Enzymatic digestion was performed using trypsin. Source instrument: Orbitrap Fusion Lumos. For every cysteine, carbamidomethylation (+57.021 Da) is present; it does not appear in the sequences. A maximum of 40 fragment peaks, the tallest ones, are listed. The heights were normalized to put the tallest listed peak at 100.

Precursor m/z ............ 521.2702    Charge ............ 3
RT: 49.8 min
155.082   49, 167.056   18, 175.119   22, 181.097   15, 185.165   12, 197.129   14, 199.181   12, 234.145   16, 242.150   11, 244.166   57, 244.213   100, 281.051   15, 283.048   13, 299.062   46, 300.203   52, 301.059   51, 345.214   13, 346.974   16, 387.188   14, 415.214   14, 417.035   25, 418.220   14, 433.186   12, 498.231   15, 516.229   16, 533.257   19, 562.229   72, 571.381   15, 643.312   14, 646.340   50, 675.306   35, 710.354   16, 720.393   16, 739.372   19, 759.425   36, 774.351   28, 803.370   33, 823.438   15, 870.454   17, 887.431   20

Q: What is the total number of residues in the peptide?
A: Residue count: 12.

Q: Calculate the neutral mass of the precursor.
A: The value is 1560.789 Da, the product of (m/z − 1.00728) and 3.

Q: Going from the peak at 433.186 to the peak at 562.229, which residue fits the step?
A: The difference is 129.043, which corresponds to glutamate (E), residue mass 129.043.

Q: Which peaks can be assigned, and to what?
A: 387.188 is y3-18, 433.186 is b3, 498.231 is b4-64, 516.229 is y4-17, 533.257 is y4, 562.229 is b4, 646.340 is y5, 675.306 is b5, 739.372 is b6-64, 759.425 is y6, 803.370 is b6, 870.454 is y7-17

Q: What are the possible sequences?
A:
* RM(ox)EELQILQEEK 0.99

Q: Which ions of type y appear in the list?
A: y4, y5 and y6.